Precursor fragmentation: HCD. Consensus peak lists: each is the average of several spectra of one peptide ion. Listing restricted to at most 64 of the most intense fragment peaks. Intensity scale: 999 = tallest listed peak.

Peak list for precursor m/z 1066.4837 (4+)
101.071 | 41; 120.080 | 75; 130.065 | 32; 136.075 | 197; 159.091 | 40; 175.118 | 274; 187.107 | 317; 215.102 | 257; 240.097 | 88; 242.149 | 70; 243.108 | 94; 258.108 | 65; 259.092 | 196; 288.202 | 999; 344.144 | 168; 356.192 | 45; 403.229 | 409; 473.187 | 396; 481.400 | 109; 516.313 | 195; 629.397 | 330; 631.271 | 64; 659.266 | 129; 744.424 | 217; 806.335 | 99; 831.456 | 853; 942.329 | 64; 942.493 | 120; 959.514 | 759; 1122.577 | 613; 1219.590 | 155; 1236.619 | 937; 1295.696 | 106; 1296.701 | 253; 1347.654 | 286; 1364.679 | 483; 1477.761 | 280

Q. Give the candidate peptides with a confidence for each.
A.
1) DVEEWFNM[+15.9949]QM[+15.9949]EELNQQVATSSEQLQNYQSDIIDLR (99%)

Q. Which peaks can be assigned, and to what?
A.
101.071: immonium Q
120.080: immonium F
136.075: immonium Y
159.091: immonium W
175.118: y1
187.107: a2
215.102: b2
240.097: int. EQ-H2O
242.149: int. QL
243.108: int. NQ
258.108: int. EQ
259.092: int. EE
288.202: y2
344.144: b3
356.192: int. LNQ
403.229: y3
473.187: b4
516.313: y4
629.397: y5
631.271: a5
659.266: b5
744.424: y6
806.335: b6
831.456: y7
942.493: y8-NH3
959.514: y8
1122.577: y9
1219.590: y10-NH3
1236.619: y10
1347.654: y11-NH3
1364.679: y11
1477.761: y12

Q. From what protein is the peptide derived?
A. Keratin, type I cuticular Ha2 (KRT32, Q14532), residues 282 to 316.